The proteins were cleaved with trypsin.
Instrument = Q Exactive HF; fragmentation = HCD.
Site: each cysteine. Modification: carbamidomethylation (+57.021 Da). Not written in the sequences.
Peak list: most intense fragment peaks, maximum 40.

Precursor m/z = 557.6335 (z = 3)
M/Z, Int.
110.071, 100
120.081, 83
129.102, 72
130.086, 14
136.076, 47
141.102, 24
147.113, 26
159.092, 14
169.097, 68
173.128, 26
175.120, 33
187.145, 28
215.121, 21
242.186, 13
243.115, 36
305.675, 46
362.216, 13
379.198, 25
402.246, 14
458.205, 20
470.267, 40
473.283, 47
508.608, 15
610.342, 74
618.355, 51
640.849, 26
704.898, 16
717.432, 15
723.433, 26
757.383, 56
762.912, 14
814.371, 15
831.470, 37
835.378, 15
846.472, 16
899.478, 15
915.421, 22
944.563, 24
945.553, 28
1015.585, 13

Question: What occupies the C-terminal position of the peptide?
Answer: R, arginine.

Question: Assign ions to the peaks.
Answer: 175.12 is y1, 402.25 is y3, 473.28 is y4, 610.34 is y5, 305.68 is y5++, 723.43 is y6, 362.22 is y6++, 640.85 is y11++, 704.90 is y12++, 470.27 is y12+++, 508.61 is y13+++, 835.38 is b7, 110.07 is Imm-H, 120.08 is Imm-F

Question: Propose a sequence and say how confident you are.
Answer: FDKDDITLIHAINR
Posterior probability: 0.99